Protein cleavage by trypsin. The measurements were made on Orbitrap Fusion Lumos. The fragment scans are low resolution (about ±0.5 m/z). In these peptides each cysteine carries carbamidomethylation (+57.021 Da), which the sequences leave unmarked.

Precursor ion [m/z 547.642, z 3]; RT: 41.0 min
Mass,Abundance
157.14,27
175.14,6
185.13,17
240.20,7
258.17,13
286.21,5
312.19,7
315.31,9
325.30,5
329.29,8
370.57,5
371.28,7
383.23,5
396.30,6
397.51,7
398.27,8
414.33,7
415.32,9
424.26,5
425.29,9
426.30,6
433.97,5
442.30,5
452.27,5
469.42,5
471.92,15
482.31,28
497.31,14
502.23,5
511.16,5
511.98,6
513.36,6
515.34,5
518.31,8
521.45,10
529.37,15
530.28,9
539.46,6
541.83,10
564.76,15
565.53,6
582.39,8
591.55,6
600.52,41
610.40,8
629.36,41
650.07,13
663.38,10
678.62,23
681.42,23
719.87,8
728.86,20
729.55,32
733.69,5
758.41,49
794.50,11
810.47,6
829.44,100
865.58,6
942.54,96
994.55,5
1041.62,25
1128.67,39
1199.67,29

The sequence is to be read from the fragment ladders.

The precursor m/z of 547.642 at charge 3+ translates to a neutral mass of 1639.904 Da.

y ions, from the C-terminus, starting at water plus a proton (19.018):
y1 175.14: +156.12 = R
y2 312.19: +137.05 = H
y3 425.29: +113.10 = L/I
y4 482.31: +57.02 = G
y5 629.36: +147.05 = F
y6 758.41: +129.05 = E
y7 829.44: +71.03 = A
y8 942.54: +113.10 = L/I
y9 1041.62: +99.08 = V
y10 1128.67: +87.05 = S
y11 1199.67: +71.00 = A
How far from the last y ion to MH+? 441.24 = a gap, not read here

Reading the b ions from the N-terminus, with a proton (1.007) as the start:
b2 185.13: +184.12 = a gap that could be A + L/I, or P + S
b3 286.21: +101.08 = T
b 442.30: +156.09 = a gap that could be R, or G + V
b 513.36: +71.06 = A

The steps fix {184.12}T{156.09}ASVLAEFGLHR, where a mass stands for residues that they leave open. L = Leu or Ile.

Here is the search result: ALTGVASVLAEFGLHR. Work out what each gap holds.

- AL: calculated 184.121, observed 184.12
- GV: calculated 156.090, observed 156.09
Total: 1639.905 Da calculated, 1639.904 Da from the precursor.

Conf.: 99%
Labelled peaks: a2 or y1-18 (157.14), y1 (175.14), b2 (185.13), a3 (258.17), b3 (286.21), y2 (312.19), b4-18 (325.30), a5 (414.33), y7^2 (415.32), b5-18 (424.26), y3 (425.29), b5 (442.30), y8^2 (471.92), y4 (482.31), b6 (513.36), y9^2 (521.45), p-18^3 (541.83), y10^2 (564.76), b7-18 (582.39), y11^2 (600.52), y5 (629.36), y12^2 (650.07), y13^2 (678.62), b8-18 (681.42), y14-18^2 (719.87), y14^2 (728.86), y6 (758.41), b9-18 (794.50), y7 (829.44), b10-18 (865.58), y8 (942.54), b11-18 (994.55), y9 (1041.62), y10 (1128.67), y11 (1199.67)